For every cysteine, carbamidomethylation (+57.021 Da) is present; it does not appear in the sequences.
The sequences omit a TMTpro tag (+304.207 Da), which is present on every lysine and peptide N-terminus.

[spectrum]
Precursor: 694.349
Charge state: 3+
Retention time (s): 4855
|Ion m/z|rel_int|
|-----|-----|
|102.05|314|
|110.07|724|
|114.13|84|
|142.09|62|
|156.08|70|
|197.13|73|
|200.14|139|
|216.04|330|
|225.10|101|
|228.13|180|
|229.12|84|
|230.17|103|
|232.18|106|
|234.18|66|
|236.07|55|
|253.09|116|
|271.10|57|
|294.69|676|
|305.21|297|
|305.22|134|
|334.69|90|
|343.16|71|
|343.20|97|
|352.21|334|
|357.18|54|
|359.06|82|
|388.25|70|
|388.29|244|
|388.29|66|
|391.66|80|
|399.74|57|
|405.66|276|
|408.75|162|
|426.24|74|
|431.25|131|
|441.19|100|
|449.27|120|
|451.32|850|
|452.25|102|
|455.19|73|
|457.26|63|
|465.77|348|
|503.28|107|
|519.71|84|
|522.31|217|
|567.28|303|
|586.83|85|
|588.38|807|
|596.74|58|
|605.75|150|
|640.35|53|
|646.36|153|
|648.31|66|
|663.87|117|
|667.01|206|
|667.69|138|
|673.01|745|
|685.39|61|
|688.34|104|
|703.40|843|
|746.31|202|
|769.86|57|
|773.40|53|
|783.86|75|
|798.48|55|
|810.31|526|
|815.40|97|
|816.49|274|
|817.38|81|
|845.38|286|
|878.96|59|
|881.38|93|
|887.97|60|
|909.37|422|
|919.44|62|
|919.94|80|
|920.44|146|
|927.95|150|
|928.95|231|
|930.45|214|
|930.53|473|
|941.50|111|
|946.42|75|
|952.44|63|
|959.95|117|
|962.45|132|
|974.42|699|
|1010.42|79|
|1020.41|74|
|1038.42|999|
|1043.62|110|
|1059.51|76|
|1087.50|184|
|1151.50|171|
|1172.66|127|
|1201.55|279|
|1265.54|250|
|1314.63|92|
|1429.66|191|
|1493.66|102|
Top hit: M(+15.99)DY(+79.97)VEINIDHK
ID confidence: 0.99
Modifications: oxidation on M1 and phosphorylation on Y3 | Molecular formula: C76[13C]14H144N17[15N]4O30PS | Calculated monoisotopic mass: 2080.0197 Da | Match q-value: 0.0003 | Protein: Vigilin (HDLBP, Q00341) | Residues: 435-445 | Measured neutral mass: 2080.025 Da
Fragment assignments: 102.05 E immonium | 110.07 H immonium | 200.14 int IN-CO | 216.04 Y(ph) immonium | 225.10 int DH-CO | 228.13 int IN | 229.12 int VE | 253.09 int DH | 294.69 y2^2 | 305.21 whole tag | 343.16 int NID | 343.20 y3-H2O^2 | 352.21 y3^2 | 357.18 int EIN | 359.06 int DY(+79.97) | 399.74 y4-H2O^2 | 408.75 y4^2 | 451.32 y1 | 452.25 b1 | 457.26 y5-NH3^2 | 465.77 y5^2 | 503.28 b2-CH4SO | 522.31 y6^2 | 567.28 b2 | 586.83 y7^2 | 588.38 y2 | 673.01 parent-CH4SO^3 | 685.39 y3-H2O | 688.34 parent-H2O^3 | 703.40 y3 | 746.31 b3-CH4SO | 798.48 y4-H2O | 810.31 b3 | 815.40 y10^2 | 816.49 y4 | 845.38 b4-CH4SO | 881.38 a4 | 909.37 b4 | 930.53 y5 | 974.42 b5-CH4SO | 1010.42 a5 | 1020.41 b5-H2O | 1038.42 b5 | 1043.62 y6 | 1087.50 b6-CH4SO | 1151.50 b6 | 1172.66 y7 | 1201.55 b7-CH4SO | 1265.54 b7 | 1314.63 b8-CH4SO | 1429.66 b9-CH4SO | 1493.66 b9

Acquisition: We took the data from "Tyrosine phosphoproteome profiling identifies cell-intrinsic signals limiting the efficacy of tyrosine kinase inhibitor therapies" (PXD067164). The analysed material came from Homo sapiens. Recorded for this sample: material: cultured cancer cells; medium: RPMI-1640 with 10% FBS; extract: phosphotyrosine peptide immunoprecipitation then Fe-NTA enrichment. The peptides result from digestion with trypsin. Peptides were fragmented with HCD and the spectra were recorded on Orbitrap Exploris 480.